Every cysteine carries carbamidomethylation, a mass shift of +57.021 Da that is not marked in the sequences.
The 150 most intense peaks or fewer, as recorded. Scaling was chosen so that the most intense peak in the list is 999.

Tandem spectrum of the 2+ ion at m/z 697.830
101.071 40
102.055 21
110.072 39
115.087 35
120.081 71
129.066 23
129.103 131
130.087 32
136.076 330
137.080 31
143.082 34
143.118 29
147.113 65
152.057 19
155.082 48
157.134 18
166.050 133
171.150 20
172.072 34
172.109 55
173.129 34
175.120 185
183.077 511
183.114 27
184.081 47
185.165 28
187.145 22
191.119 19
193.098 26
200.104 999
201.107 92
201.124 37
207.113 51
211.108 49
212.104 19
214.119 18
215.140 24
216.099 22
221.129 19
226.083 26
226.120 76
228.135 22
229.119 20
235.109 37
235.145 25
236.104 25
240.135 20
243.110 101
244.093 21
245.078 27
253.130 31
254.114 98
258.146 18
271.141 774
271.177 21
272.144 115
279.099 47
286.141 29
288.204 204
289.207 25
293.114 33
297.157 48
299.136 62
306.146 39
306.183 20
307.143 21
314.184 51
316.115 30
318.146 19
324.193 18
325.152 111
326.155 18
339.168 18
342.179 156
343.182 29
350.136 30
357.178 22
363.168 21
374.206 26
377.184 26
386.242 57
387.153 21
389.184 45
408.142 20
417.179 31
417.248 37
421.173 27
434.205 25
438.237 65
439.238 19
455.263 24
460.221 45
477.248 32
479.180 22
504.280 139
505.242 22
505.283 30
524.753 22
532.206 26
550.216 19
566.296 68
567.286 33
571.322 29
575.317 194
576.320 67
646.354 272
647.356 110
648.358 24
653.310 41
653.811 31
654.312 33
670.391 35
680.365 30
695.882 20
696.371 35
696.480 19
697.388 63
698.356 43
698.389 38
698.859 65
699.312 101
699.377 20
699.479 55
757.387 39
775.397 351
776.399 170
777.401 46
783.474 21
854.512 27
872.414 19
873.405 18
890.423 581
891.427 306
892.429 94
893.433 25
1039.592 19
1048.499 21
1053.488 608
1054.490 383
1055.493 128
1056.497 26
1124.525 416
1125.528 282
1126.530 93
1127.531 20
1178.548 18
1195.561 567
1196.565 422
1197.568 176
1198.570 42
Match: AQAAYDEAASEIR
How sure: 99%
Elemental formula: C58H91N17O23
Theoretical neutral mass: 1393.6474 Da
Intensity explained: 78%
Order not shown by the fragments: A1-Q2
Peaks accounted for:
101.071,Q immonium
102.055,E immonium
115.087,internal-AA-CO
136.076,Y immonium
137.080,Y immonium isotope
143.082,internal-AA
172.109,a2
175.120,y1
183.077,b2-NH3
184.081,b2-NH3 isotope
200.104,b2
201.107,b2 isotope
207.113,internal-AY-CO
235.109,internal-AY
245.078,internal-DE
253.130,b3-H2O
254.114,b3-NH3
271.141,b3
271.177,y2-NH3
272.144,b3 isotope
279.099,internal-YD
288.204,y2
289.207,y2 isotope
306.146,internal-AAY
314.184,a4
316.115,internal-DEA
325.152,b4-NH3
326.155,b4-NH3 isotope
342.179,b4
343.182,b4 isotope
350.136,internal-AYD
387.153,internal-DEAA
408.142,internal-YDE
417.248,y3
421.173,internal-AAYD
434.205,internal-QAAY
477.248,a5
479.180,internal-AYDE
504.280,y4
505.242,b5
505.283,y4 isotope
575.317,y5
576.320,y5 isotope
646.354,y6
647.356,y6 isotope
648.358,y6 2nd isotope
653.310,y12-H2O(2+)
653.811,y12-H2O(2+) isotope
654.312,y12-H2O(2+) 2nd isotope
757.387,y7-H2O
775.397,y7
776.399,y7 isotope
777.401,y7 2nd isotope
872.414,y8-H2O
873.405,y8-NH3
890.423,y8
891.427,y8 isotope
892.429,y8 2nd isotope
893.433,y8 3rd isotope
1053.488,y9
1054.490,y9 isotope
1055.493,y9 2nd isotope
1056.497,y9 3rd isotope
1124.525,y10
1125.528,y10 isotope
1126.530,y10 2nd isotope
1127.531,y10 3rd isotope
1195.561,y11
1196.565,y11 isotope
1197.568,y11 2nd isotope
1198.570,y11 3rd isotope

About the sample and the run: Conditions of this sample: organism: mouse cecal microbiota; treatment: 100% U-13C glucose labelling; medium: deoxygenated M9 medium with 0.3 g/L sodium thioglycolate; setting: anaerobic incubation. Peptides were generated by digestion with trypsin. Instrument used: Orbitrap Fusion Lumos. Fragmentation used: HCD.